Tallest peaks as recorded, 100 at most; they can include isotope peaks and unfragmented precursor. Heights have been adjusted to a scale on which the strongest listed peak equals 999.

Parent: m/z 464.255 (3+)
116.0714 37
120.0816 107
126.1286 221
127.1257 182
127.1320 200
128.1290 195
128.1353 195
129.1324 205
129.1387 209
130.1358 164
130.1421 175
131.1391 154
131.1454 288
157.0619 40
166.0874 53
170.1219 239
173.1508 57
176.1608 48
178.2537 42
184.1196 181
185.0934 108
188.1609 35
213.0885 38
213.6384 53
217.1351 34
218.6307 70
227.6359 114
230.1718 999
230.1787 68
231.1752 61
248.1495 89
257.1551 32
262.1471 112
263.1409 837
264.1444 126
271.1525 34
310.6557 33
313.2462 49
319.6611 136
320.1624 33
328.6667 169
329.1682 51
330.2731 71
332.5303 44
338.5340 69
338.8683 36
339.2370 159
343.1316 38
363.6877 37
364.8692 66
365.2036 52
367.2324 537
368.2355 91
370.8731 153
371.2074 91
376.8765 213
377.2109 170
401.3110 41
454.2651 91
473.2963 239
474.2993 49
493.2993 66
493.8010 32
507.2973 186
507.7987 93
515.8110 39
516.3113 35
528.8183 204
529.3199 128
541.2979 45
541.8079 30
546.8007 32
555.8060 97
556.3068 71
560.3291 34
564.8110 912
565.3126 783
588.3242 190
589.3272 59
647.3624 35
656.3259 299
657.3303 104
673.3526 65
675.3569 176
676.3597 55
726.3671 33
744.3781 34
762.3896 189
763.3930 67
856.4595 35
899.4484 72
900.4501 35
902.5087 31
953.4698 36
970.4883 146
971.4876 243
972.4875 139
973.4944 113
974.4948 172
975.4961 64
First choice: [+229.1629]-HSSDK[+229.1629]DPF
ID confidence: confident
PTMs: a TMT 6/10/11-plex tag on the N-terminus and a TMT 6/10/11-plex tag on K5; Chemical formula: C56[13C]8H97N13[15N]2O19; Theoretical neutral mass: 1389.7294 Da; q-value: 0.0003; Taxon: Desulfitobacterium hafniense; Observed mass: 1389.743 Da; Termini: one end was not made by the enzyme; Order not shown by the fragments: none
Annotated peaks:
  230.17 tag ion
  564.81 b6 2+
  263.14 y2
  565.31 b6 2+ isotope
  367.23 b1
  656.33 b4
  131.15 reporter
  473.30 int(DK[+229.1629])
  126.13 reporter
  129.14 reporter
  129.13 reporter
  127.13 reporter
  128.14 reporter
  128.13 reporter
  588.32 int(DK[+229.1629]D)
  507.30 b5 2+
  127.13 reporter
  184.12 b1 2+
  675.36 int(SDK[+229.1629]D)
  130.14 reporter
  328.67 b4 2+
  130.14 reporter
  339.24 a1
  131.14 reporter
  319.66 b4-H2O 2+
  264.14 y2 isotope
  227.64 b2 2+
  262.15 b3-H2O 2+
  185.09 int(DP-CO)
  120.08 F immonium
  657.33 b4 isotope
  555.81 b6-H2O 2+
  507.80 b5 2+ isotope
  368.24 b1 isotope
  454.27 b2
  556.31 b6-H2O 2+ isotope
  218.63 b2-H2O 2+
  231.18 tag ion isotope
  589.33 int(DK[+229.1629]D) isotope
  676.36 int(SDK[+229.1629]D) isotope
  166.09 y1
  329.17 b4 2+ isotope
  474.30 int(DK[+229.1629]) isotope
  541.30 b3
  213.09 int(DP)
  647.36 int(SSDK[+229.1629])
  560.33 int(SDK[+229.1629])
  271.15 b3 2+
  320.16 b4-H2O 2+ isotope

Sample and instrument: Species: Desulfitobacterium hafniense DCB-2. Recorded for this sample: strain: DCB-2; material: cells; extract: OFF-Gel peptide fraction; fraction: 03. The protease here was trypsin. The fragmentation method was HCD, and the measurements were made on Orbitrap Fusion Lumos.